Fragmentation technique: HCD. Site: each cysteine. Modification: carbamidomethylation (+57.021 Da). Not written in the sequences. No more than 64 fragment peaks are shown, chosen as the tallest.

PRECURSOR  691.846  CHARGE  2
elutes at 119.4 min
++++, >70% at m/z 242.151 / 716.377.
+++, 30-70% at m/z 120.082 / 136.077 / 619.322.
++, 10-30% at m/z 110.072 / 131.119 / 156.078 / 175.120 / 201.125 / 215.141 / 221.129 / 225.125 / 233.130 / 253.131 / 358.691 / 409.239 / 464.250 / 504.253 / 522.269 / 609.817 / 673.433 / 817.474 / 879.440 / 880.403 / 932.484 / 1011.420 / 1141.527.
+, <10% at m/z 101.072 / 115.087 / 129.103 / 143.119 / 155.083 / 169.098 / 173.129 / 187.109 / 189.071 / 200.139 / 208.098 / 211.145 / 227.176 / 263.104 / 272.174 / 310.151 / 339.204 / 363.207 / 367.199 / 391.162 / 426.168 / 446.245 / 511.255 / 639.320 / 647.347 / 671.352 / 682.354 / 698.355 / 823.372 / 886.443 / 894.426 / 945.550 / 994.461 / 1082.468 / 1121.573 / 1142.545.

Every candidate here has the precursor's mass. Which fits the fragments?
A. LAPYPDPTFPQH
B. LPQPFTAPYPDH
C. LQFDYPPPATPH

(C)
b and y ions with a match: 1 for A, 3 for B and 11 for C.

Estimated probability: 99%
Identified fragments: {"716.377": "y7", "242.151": "b2", "136.077": "Imm-Y", "619.322": "y6", "120.082": "Imm-F", "253.131": "y2", "225.125": "b2-NH3", "1141.527": "y10", "464.250": "internal PPPAT", "156.078": "y1", "879.440": "y8", "110.072": "Imm-H", "504.253": "b4", "522.269": "y5", "358.691": "y7++", "391.162": "internal QFD", "426.168": "internal FDY", "169.098": "internal PA", "263.104": "internal FD", "101.072": "Imm-Q", "363.207": "internal PPPA", "367.199": "internal PPAT", "994.461": "y9"}